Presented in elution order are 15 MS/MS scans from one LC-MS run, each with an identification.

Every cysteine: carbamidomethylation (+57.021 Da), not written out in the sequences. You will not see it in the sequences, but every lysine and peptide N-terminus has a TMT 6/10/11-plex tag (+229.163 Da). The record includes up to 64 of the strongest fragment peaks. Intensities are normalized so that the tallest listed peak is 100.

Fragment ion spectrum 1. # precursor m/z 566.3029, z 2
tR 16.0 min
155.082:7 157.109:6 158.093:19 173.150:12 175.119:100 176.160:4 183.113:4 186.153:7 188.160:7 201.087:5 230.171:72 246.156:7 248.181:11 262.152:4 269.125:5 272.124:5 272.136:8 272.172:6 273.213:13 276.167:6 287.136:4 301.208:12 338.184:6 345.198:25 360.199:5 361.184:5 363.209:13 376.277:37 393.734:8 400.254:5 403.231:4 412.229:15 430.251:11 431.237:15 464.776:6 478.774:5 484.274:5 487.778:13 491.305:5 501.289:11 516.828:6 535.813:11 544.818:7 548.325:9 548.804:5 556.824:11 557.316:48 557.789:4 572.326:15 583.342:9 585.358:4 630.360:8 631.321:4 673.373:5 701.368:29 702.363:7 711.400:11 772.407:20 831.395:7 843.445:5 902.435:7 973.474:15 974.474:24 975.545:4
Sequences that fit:
* AEAAEAANR: 0.99
PTMs: only the fixed ones; Molecular formula: C43[13C]4H79N14[15N]O17; Order not fixed by the main ion series: none
Peak identities: 175.12 = y1, 360.20 = y3, 431.24 = y4, 631.32 = y6, 831.40 = y8, 301.21 = b1, 430.25 = b2, 501.29 = b3, 572.33 = b4, 701.37 = b5, 772.41 = b6, 843.45 = b7, 157.11 = y1-H2O, 158.09 = y1-NH3, 272.14 = y2-NH3, 273.21 = a1, 673.37 = a5, 557.79 = precursor-NH3^2, 272.12 = int EAA, 230.17 = whole tag

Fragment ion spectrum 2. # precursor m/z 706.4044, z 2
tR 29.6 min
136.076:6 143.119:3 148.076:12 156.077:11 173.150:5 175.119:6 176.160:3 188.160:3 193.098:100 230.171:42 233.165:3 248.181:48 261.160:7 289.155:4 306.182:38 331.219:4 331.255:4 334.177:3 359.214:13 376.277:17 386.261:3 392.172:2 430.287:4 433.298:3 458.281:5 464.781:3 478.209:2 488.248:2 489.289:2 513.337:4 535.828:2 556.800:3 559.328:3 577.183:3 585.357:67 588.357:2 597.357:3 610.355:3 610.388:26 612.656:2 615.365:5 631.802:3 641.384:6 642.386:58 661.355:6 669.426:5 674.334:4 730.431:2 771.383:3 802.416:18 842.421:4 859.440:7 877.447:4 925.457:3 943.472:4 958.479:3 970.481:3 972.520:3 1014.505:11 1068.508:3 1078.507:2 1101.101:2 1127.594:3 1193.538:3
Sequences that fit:
* EVTQDPHK: 0.90
PTMs: only the fixed ones; Molecular formula: C56[13C]8H104N14[15N]2O19; Order not fixed by the main ion series: Q4-D5
Peak identities: 376.28 = y1, 513.34 = y2, 610.39 = y3, 359.21 = b1, 458.28 = b2, 559.33 = b3, 802.42 = b5, 331.22 = a1, 430.29 = a2, 230.17 = whole tag

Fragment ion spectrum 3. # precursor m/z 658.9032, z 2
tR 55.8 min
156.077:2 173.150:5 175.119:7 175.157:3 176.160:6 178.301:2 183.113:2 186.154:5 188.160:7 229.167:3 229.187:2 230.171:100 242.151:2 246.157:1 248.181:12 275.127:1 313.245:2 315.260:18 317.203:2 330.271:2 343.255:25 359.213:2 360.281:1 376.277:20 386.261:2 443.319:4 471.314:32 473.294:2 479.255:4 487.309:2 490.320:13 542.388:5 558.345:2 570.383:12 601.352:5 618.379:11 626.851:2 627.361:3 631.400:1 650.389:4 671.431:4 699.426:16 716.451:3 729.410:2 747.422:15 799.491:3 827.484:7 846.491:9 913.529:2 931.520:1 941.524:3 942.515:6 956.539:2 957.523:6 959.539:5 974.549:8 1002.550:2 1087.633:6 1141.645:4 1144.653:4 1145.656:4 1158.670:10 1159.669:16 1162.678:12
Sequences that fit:
* LQVEQNK: 0.99
PTMs: only the fixed ones; Molecular formula: C52[13C]8H103N13[15N]2O17; Order not fixed by the main ion series: none
Peak identities: 376.28 = y1, 490.32 = y2, 618.38 = y3, 747.42 = y4, 846.49 = y5, 974.55 = y6, 343.26 = b1, 471.31 = b2, 570.38 = b3, 699.43 = b4, 827.48 = b5, 941.52 = b6, 473.29 = y2-NH3, 601.35 = y3-NH3, 729.41 = y4-H2O, 956.54 = y6-H2O, 957.52 = y6-NH3, 315.26 = a1, 443.32 = a2, 542.39 = a3, 671.43 = a4, 799.49 = a5, 913.53 = a6, 650.39 = precursor-NH3^2, 230.17 = whole tag

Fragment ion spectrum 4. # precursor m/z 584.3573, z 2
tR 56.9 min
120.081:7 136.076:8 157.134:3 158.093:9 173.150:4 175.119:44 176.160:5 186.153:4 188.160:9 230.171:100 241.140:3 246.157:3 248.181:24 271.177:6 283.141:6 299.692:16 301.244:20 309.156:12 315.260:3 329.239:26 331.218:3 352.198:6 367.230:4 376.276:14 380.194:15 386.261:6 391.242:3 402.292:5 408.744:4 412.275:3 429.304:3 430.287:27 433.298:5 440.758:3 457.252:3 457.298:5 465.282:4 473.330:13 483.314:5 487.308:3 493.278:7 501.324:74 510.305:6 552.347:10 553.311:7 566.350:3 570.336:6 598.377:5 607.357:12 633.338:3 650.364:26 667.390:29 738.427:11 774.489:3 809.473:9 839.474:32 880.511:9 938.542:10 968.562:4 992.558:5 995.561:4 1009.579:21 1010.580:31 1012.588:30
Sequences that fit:
* VTAPPNALR: 0.99
PTMs: only the fixed ones; Molecular formula: C49[13C]4H91N14[15N]O14; Order not fixed by the main ion series: P5-N6
Peak identities: 175.12 = y1, 570.34 = y5, 667.39 = y6, 738.43 = y7, 839.47 = y8, 329.24 = b1, 430.29 = b2, 501.32 = b3, 598.38 = b4, 809.47 = b6, 880.51 = b7, 158.09 = y1-NH3, 271.18 = y2-NH3, 553.31 = y5-NH3, 650.36 = y6-NH3, 412.28 = b2-H2O, 483.31 = b3-H2O, 301.24 = a1, 402.29 = a2, 473.33 = a3, 283.14 = int PNA, 309.16 = int PPN, 380.19 = int APPN, 493.28 = int PPNAL, 230.17 = whole tag

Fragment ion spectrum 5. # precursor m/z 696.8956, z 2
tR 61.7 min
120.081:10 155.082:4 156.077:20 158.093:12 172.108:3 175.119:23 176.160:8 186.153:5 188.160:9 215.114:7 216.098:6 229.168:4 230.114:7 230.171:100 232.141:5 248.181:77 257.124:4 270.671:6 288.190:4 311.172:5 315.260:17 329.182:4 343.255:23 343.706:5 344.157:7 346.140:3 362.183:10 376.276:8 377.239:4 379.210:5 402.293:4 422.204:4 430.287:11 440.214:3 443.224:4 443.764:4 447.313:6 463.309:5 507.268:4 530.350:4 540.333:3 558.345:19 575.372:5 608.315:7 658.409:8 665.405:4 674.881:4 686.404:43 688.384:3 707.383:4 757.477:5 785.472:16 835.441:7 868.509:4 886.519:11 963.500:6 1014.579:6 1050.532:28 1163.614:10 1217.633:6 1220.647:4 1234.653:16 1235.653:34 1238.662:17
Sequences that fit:
* LSQQVTQFGR: 0.99
PTMs: only the fixed ones; Molecular formula: C58[13C]4H102N17[15N]O18; Order not fixed by the main ion series: none
Peak identities: 175.12 = y1, 232.14 = y2, 379.21 = y3, 507.27 = y4, 608.32 = y5, 707.38 = y6, 835.44 = y7, 963.50 = y8, 1050.53 = y9, 343.26 = b1, 430.29 = b2, 558.35 = b3, 686.40 = b4, 785.47 = b5, 886.52 = b6, 1014.58 = b7, 158.09 = y1-NH3, 215.11 = y2-NH3, 362.18 = y3-NH3, 540.33 = b3-H2O, 868.51 = b6-H2O, 315.26 = a1, 402.29 = a2, 530.35 = a3, 658.41 = a4, 757.48 = a5, 688.38 = precursor-NH3^2, 216.10 = int SQ, 230.11 = int TQ, 257.12 = int QQ, 311.17 = int QVT-H2O, 329.18 = int QVT, 344.16 = int SQQ, 443.22 = int SQQV, 120.08 = imm F, 230.17 = whole tag

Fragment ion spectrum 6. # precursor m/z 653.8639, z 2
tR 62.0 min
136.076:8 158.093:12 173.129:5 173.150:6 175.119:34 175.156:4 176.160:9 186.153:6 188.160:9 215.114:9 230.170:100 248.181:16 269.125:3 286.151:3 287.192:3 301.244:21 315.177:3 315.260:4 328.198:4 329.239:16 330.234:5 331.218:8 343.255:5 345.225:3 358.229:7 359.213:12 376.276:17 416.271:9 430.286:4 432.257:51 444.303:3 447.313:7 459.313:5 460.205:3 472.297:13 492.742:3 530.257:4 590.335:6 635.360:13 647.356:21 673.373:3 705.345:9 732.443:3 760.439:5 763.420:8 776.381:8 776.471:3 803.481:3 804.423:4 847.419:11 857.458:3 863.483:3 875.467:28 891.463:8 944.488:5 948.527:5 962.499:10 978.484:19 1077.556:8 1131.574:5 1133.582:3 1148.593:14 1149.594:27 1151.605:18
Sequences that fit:
* VSSSGLDSLGR: 0.99
PTMs: only the fixed ones; Molecular formula: C51[13C]4H96N15[15N]O20; Order not fixed by the main ion series: L9-G10
Peak identities: 175.12 = y1, 345.23 = y3, 432.26 = y4, 804.42 = y8, 978.48 = y10, 329.24 = b1, 416.27 = b2, 590.34 = b4, 647.36 = b5, 760.44 = b6, 875.47 = b7, 962.50 = b8, 158.09 = y1-NH3, 215.11 = y2-NH3, 328.20 = y3-NH3, 530.26 = y5-NH3, 857.46 = b7-H2O, 944.49 = b8-H2O, 301.24 = a1, 732.44 = a6, 230.17 = whole tag

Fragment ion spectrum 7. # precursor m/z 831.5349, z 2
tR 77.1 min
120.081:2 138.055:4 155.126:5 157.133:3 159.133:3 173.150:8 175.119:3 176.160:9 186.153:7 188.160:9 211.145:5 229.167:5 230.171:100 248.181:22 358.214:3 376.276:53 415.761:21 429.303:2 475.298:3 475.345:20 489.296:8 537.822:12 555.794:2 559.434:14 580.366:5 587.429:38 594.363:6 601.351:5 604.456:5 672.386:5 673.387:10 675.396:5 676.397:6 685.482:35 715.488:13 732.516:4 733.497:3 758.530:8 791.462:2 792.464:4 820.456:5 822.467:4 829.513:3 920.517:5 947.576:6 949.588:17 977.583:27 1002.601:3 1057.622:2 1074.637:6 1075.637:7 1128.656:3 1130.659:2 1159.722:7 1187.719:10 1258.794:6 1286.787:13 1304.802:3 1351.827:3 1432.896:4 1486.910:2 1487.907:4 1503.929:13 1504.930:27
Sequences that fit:
* KQDFPLVK: 0.99
PTMs: only the fixed ones; Molecular formula: C70[13C]12H135N14[15N]3O18; Order not fixed by the main ion series: D3-F4
Peak identities: 376.28 = y1, 475.35 = y2, 685.48 = y4, 947.58 = y6, 1075.64 = y7, 587.43 = b1, 715.49 = b2, 977.58 = b4, 489.30 = b4^2, 1074.64 = b5, 537.82 = b5^2, 1187.72 = b6, 594.36 = b6^2, 1286.79 = b7, 559.43 = a1, 949.59 = a4, 1159.72 = a6, 1258.79 = a7, 211.15 = int PL, 358.21 = int FPL, 120.08 = imm F, 230.17 = whole tag

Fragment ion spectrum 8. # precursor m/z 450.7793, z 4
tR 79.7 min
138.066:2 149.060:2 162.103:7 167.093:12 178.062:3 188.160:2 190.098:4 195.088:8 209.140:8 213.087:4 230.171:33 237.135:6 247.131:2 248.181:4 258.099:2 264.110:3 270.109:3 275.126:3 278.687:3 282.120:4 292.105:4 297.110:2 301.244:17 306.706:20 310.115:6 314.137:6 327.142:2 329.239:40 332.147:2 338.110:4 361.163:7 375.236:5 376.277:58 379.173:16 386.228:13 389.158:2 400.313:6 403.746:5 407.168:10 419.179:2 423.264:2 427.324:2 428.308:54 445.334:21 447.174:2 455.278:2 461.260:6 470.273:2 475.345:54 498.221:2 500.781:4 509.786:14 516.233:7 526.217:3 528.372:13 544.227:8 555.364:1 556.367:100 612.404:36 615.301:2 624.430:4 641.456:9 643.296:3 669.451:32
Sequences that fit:
* VVQLLPDGHHVK: 0.99
PTMs: only the fixed ones; Molecular formula: C77[13C]8H140N20[15N]2O20; Order not fixed by the main ion series: none
Peak identities: 376.28 = y1, 475.35 = y2, 612.40 = y3, 306.71 = y3^2, 375.24 = y4^2, 403.75 = y5^2, 461.26 = y6^2, 509.79 = y7^2, 329.24 = b1, 428.31 = b2, 556.37 = b3, 669.45 = b4, 500.78 = y7-H2O^2, 301.24 = a1, 400.31 = a2, 528.37 = a3, 641.46 = a4, 167.09 = int GH-CO, 195.09 = int GH, 209.14 = int HV-CO, 213.09 = int PD, 237.14 = int HV, 247.13 = int HH-CO, 270.11 = int PDG, 275.13 = int HH, 310.12 = int DGH, 332.15 = int GHH, 407.17 = int PDGH, 447.17 = int DGHH, 544.23 = int PDGHH, 643.30 = int PDGHHV, 230.17 = whole tag

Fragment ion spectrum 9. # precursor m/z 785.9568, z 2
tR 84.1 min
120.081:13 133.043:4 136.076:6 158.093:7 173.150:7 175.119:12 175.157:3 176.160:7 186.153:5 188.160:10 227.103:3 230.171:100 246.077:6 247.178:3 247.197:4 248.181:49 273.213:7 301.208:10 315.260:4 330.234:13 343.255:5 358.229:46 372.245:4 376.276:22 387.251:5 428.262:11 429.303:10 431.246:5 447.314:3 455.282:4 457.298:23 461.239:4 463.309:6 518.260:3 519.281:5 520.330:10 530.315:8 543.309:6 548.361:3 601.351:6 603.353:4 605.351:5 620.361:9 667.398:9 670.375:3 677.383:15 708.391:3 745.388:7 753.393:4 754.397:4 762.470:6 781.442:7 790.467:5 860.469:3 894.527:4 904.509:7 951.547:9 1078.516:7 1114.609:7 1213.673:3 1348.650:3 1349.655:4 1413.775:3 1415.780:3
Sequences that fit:
* QVYGLNFGSK: 0.99
PTMs: only the fixed ones; Molecular formula: C67[13C]8H117N15[15N]2O19; Order not fixed by the main ion series: none
Peak identities: 376.28 = y1, 463.31 = y2, 520.33 = y3, 667.40 = y4, 781.44 = y5, 894.53 = y6, 951.55 = y7, 1114.61 = y8, 1213.67 = y9, 358.23 = b1, 457.30 = b2, 620.36 = b3, 677.38 = b4, 790.47 = b5, 904.51 = b6, 330.23 = a1, 429.30 = a2, 762.47 = a5, 120.08 = imm F, 136.08 = imm Y, 230.17 = whole tag

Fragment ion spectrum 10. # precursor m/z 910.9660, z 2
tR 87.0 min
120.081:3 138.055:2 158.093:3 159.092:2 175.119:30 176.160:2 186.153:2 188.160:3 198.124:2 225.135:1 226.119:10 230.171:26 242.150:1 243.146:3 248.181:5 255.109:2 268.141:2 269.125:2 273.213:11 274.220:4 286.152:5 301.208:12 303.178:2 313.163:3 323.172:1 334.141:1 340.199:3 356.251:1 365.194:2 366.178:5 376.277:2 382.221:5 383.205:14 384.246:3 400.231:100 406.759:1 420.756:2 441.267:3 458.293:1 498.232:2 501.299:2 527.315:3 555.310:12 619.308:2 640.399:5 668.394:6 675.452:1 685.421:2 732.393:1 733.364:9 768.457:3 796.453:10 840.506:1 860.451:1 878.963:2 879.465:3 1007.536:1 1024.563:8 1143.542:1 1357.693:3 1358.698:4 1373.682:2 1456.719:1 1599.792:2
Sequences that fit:
* AM(ox)GNLQIDFADPQR: 0.99
PTMs: oxidation on M2; Molecular formula: C75[13C]4H126N21[15N]O25S; Order not fixed by the main ion series: G3-N4, I7-D8, F9-D11
Peak identities: 175.12 = y1, 303.18 = y2, 400.23 = y3, 733.36 = y6, 1373.68 = y12, 301.21 = b1, 619.31 = b4, 732.39 = b5, 860.45 = b6, 158.09 = y1-NH3, 286.15 = y2-NH3, 382.22 = y3-H2O, 383.21 = y3-NH3, 498.23 = y4-NH3, 1456.72 = y13-CH4SO, 384.25 = b2-CH4SO, 441.27 = b3-CH4SO, 555.31 = b4-CH4SO, 668.39 = b5-CH4SO, 796.45 = b6-CH4SO, 1024.56 = b8-CH4SO, 1357.69 = b11-CH4SO, 273.21 = a1, 878.96 = precursor-CH4SO^2, 198.12 = int PQ-CO, 226.12 = int PQ, 242.15 = int LQ, 334.14 = int DFA, 120.08 = imm F, 230.17 = whole tag, 879.47 = precursor-CH4SO^2 isotope, 1358.70 = b11-CH4SO isotope

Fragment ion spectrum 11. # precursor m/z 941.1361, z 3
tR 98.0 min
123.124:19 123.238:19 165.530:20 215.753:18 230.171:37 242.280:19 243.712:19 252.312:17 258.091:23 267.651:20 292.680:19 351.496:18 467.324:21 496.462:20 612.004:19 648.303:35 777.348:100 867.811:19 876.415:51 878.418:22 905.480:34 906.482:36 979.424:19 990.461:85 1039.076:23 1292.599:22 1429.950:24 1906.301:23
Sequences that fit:
* DSSEEVNLSQIVPCEPSSEEK: 0.90
PTMs: only the fixed ones; Molecular formula: C112[13C]8H195N27[15N]2O46S; Order not fixed by the main ion series: D1-E4, L8-E15, P16-K21
Peak identities: 905.48 = y6, 648.30 = b4, 777.35 = b5, 876.42 = b6, 990.46 = b7, 230.17 = whole tag, 906.48 = y6 isotope

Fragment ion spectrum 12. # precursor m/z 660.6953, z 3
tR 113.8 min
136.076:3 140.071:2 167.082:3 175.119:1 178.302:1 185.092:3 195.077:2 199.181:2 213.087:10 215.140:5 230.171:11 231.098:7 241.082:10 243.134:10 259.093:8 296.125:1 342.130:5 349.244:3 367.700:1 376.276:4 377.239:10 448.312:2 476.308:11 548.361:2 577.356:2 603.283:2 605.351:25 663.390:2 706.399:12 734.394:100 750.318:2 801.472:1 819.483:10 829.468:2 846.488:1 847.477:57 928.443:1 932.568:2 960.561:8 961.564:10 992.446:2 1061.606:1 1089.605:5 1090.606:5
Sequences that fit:
* EEDM(ox)LEVLLDATK: 0.90
PTMs: oxidation on M4; Molecular formula: C80[13C]8H148N16[15N]2O30S; Order not fixed by the main ion series: E1-D3, L5-E6, V7-L9, A11-T12
Peak identities: 376.28 = y1, 548.36 = y3, 663.39 = y4, 603.28 = b3, 750.32 = b4, 992.45 = b6, 928.44 = b6-CH4SO, 230.17 = whole tag

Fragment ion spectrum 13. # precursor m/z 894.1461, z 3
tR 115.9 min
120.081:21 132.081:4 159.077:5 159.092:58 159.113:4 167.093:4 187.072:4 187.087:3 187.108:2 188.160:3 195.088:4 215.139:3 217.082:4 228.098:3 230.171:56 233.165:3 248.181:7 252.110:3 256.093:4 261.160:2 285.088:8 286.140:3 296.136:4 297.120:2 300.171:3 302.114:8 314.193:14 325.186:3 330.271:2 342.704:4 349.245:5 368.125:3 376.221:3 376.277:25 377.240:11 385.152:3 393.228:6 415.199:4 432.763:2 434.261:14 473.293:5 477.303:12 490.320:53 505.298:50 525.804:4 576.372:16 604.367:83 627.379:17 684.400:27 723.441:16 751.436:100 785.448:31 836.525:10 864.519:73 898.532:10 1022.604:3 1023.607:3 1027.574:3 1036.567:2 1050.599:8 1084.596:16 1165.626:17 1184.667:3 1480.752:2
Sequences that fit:
* FGAVFLWDTGSSVGEITGHNK: 0.99
PTMs: only the fixed ones; Molecular formula: C117[13C]8H188N28[15N]2O35; Order not fixed by the main ion series: T9-V13
Peak identities: 376.28 = y1, 490.32 = y2, 627.38 = y3, 314.19 = y3^2, 684.40 = y4, 342.70 = y4^2, 785.45 = y5, 393.23 = y5^2, 898.53 = y6, 1027.57 = y7, 1084.60 = y8, 377.24 = b1, 434.26 = b2, 505.30 = b3, 604.37 = b4, 751.44 = b5, 864.52 = b6, 1050.60 = b7, 1165.63 = b8, 473.29 = y2-NH3, 349.25 = a1, 477.30 = a3, 576.37 = a4, 723.44 = a5, 836.53 = a6, 1022.60 = a7, 159.08 = int TG, 159.11 = int SV-CO, 167.09 = int GH-CO, 187.07 = int GE, 187.11 = int SV, 195.09 = int GH, 215.14 = int IT, 217.08 = int DT, 233.17 = int FL-CO, 252.11 = int HN, 261.16 = int FL, 286.14 = int VGE, 296.14 = int TGH, 300.17 = int LW, 302.11 = int WD, 415.20 = int LWD, 120.08 = imm F, 159.09 = imm W, 230.17 = whole tag, 1023.61 = a7 isotope

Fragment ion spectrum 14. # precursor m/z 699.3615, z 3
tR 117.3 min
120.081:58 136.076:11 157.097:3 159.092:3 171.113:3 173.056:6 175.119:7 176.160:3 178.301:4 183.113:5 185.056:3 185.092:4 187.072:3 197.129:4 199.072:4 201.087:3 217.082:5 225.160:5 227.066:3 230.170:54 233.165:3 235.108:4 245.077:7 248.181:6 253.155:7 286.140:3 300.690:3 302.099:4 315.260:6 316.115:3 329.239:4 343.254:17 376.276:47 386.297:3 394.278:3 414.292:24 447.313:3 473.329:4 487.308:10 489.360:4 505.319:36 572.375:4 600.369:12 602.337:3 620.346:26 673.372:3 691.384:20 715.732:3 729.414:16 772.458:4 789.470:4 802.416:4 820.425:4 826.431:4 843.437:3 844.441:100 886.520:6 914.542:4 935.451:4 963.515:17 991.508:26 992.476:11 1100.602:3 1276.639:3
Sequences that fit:
* IAWEDFLGDEADEK: 0.99
PTMs: only the fixed ones; Molecular formula: C89[13C]8H144N18[15N]2O31; Order not fixed by the main ion series: none
Peak identities: 376.28 = y1, 505.32 = y2, 620.35 = y3, 691.38 = y4, 820.43 = y5, 935.45 = y6, 992.48 = y7, 343.25 = b1, 414.29 = b2, 600.37 = b3, 729.41 = b4, 844.44 = b5, 991.51 = b6, 1276.64 = b9, 487.31 = y2-H2O, 602.34 = y3-H2O, 673.37 = y4-H2O, 802.42 = y5-H2O, 826.43 = b5-H2O, 315.26 = a1, 386.30 = a2, 572.38 = a3, 963.52 = a6, 171.11 = int LG, 173.06 = int GD, 187.07 = int AD, 201.09 = int EA, 217.08 = int ED-CO, 227.07 = int ED-H2O, 245.08 = int ED, 286.14 = int LGD, 302.10 = int GDE, 316.12 = int DEA, 120.08 = imm F, 159.09 = imm W, 230.17 = whole tag

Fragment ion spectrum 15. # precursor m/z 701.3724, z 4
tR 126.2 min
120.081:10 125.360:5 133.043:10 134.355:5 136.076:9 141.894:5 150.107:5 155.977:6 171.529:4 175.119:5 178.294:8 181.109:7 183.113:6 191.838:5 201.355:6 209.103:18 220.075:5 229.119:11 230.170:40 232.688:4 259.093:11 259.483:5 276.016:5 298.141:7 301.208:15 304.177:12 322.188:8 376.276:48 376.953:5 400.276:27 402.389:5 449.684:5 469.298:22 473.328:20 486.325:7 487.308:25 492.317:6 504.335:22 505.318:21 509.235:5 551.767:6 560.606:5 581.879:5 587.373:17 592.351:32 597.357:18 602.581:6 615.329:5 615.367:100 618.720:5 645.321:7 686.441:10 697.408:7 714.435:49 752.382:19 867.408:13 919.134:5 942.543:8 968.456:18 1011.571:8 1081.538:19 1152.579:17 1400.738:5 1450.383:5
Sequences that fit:
* AVSQVLDSLEEIHALTDCSEK: 0.99
PTMs: only the fixed ones; Molecular formula: C114[13C]8H202N28[15N]2O42S; Order not fixed by the main ion series: L6-D7, S8-E11
Peak identities: 376.28 = y1, 505.32 = y2, 592.35 = y3, 752.38 = y4, 867.41 = y5, 968.46 = y6, 1081.54 = y7, 1152.58 = y8, 645.32 = y9^2, 301.21 = b1, 400.28 = b2, 487.31 = b3, 615.37 = b4, 714.44 = b5, 942.54 = b7, 1400.74 = b11, 469.30 = b3-H2O, 597.36 = b4-H2O, 697.41 = b5-NH3, 1011.57 = b8-H2O, 587.37 = a4, 686.44 = a5, 181.11 = int HA-CO, 209.10 = int HA, 229.12 = int LD, 259.09 = int EE, 322.19 = int IHA, 509.24 = int EEIH, 133.04 = imm C(cam), 230.17 = whole tag

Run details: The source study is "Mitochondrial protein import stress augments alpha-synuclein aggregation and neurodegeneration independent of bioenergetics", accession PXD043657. The sample analysed here came from Mus musculus. Triton X-100 insoluble spinal cord fraction, EasyPep trypsin/Lys-C digestion, TMT labelling, pooled, high-pH reversed-phase fractionation into 8 fractions, 135 min nanoLC gradient, Orbitrap Fusion Lumos, MS2 at 50k resolution. Sample conditions: material: spinal cord, Triton X-100 insoluble fraction; extract: 0.5% Triton X-100 insoluble fraction. Digestion enzyme: trypsin. What were the spectra measured on? Orbitrap Fusion Lumos.